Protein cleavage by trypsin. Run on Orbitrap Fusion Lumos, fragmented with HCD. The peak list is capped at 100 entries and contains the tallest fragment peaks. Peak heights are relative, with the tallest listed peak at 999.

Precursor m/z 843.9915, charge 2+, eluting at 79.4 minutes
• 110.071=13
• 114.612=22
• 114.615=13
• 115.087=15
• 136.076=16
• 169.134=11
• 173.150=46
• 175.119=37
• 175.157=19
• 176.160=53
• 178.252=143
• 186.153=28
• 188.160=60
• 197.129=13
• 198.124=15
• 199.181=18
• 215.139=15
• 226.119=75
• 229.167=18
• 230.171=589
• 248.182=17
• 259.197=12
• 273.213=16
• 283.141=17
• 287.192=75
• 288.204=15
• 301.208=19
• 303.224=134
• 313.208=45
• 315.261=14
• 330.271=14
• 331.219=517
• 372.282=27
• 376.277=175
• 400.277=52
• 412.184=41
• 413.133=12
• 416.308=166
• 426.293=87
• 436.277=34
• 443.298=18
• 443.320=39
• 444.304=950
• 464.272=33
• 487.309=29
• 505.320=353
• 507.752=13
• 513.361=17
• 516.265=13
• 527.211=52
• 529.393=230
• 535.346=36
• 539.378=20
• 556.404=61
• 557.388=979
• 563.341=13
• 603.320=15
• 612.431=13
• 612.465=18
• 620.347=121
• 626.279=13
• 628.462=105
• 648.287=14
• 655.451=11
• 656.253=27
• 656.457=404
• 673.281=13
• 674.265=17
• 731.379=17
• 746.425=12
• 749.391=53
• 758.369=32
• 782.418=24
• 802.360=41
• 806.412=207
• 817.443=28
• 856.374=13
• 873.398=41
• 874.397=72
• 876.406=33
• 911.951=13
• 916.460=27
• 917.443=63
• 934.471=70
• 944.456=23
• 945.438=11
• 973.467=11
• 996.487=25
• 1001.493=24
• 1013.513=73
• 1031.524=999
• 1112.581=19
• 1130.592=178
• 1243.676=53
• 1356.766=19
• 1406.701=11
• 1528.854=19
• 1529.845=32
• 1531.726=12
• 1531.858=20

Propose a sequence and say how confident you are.
(tmt)-TLIVPQGEDEK(tmt)
Probability correct: 99%

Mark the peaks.
376.277  y1 +K(tmt)
505.320  y2 +E
620.347  y3 +D
749.391  y4 +E
806.412  y5 +G
934.471  y6 +Q
1031.524  y7 +P
516.265  y7++
1130.592  y8 +V
1243.676  y9 +I
1356.766  y10 +L
331.219  b1 +(tmt)-T
444.304  b2 +L
557.388  b3 +I
656.457  b4 +V
487.309  y2-H2O
603.320  y3-NH3
731.379  y4-H2O
916.460  y6-H2O
917.443  y6-NH3
1013.513  y7-H2O
507.752  y7-NH3++
1112.581  y8-H2O
426.293  b2-H2O
539.378  b3-H2O
303.224  a1
416.308  a2
529.393  a3
628.462  a4
169.134  VP-CO internal
197.129  VP internal
198.124  PQ-CO internal
226.119  PQ internal
283.141  PQG internal
412.184  PQGE internal
527.211  PQGED internal
656.253  PQGEDE internal
230.171  intact tag

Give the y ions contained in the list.
y1, y2, y3, y4, y5, y6, y7, y8, y9 and y10.

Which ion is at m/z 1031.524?
At m/z 1031.524 the ion is y7, which denotes the last 7 residues (PQGEDEK), charge 1+.